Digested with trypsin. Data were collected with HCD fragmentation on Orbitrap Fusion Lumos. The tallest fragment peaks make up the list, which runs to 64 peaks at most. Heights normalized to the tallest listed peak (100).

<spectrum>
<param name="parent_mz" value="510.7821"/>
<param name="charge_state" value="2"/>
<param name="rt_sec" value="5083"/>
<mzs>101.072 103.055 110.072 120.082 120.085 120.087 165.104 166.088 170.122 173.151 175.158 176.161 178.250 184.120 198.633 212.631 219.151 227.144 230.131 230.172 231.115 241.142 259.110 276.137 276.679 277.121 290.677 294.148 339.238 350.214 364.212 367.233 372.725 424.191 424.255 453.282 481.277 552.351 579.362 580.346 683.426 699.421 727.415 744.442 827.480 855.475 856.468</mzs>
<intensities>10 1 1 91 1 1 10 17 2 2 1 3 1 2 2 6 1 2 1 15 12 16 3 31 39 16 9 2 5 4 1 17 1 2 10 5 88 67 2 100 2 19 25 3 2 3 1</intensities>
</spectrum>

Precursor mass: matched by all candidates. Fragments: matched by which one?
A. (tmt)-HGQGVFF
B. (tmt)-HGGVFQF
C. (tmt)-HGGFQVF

Best fit: B
Matched b and y ions by option: 4 for A, 10 for B and 5 for C.

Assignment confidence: confident
Peak annotations: Q immonium (101.072), H immonium (110.072), F immonium (120.082), y1 (166.088), cleaved tag (230.172), y2-H2O (276.137), y2-NH3 (277.121), b4(2+) (290.677), y2 (294.148), a1 (339.238), b5(2+) (364.212), b1 (367.233), y3-NH3 (424.191), b2 (424.255), a3 (453.282), b3 (481.277), a4 (552.351), b4 (580.346), a5 (699.421), b5 (727.415), a6 (827.480), b6 (855.475)